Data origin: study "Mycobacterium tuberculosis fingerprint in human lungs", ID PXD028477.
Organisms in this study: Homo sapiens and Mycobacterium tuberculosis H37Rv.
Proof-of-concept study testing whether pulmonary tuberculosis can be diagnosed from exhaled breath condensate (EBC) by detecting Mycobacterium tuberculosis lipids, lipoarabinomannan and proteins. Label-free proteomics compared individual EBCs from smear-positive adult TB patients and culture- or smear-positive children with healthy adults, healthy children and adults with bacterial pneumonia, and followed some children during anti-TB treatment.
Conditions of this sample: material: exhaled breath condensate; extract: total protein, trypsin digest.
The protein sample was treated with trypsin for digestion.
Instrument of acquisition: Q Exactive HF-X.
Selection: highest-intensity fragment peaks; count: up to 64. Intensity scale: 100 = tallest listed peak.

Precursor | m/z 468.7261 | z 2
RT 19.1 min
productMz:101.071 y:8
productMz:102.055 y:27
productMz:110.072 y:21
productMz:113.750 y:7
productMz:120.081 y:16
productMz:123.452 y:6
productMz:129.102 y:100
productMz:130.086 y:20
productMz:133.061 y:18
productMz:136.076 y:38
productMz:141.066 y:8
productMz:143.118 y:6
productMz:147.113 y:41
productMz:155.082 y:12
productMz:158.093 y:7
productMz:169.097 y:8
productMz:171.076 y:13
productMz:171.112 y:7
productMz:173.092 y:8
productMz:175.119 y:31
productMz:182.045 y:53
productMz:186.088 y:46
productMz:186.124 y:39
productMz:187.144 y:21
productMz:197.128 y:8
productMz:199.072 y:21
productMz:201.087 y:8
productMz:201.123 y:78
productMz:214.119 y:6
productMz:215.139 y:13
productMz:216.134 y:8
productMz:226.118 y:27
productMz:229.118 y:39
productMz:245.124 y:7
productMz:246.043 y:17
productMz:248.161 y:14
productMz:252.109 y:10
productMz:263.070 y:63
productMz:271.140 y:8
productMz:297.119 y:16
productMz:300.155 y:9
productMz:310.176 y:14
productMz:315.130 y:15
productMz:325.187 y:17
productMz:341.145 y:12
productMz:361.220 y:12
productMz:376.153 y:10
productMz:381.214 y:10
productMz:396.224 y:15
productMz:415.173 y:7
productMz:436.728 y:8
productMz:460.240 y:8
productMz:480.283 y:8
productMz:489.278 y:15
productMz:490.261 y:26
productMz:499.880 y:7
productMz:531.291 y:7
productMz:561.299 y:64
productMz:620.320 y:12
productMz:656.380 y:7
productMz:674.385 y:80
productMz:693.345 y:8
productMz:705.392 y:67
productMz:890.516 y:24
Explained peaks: 102.055 imm(E) | 158.093 y1-NH3 | 175.119 y1 | 199.072 b2-CH4SO | 245.124 y2-NH3 | 263.070 b2 | 300.155 int(AEV) | 361.220 y3 | 376.153 b3 | 436.728 parent-CH4SO 2+ | 490.261 y4 | 561.299 y5 | 674.385 y6
Top hit: DM(+15.99)LAEVSR, probability 99%
Formula: C37H65N11O15S
Monoisotopic mass: 935.4382 Da
Precursor error: -0.6 ppm
Bond coverage: 5 of 7
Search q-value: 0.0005
Source protein: Broad-specificity linear acyl-CoA dehydrogenase FadE5 (fadE5, O53666)
Residues: 40-47
Species: Mycobacterium tuberculosis
Order not fixed by the main ion series: D1-M2, V6-S7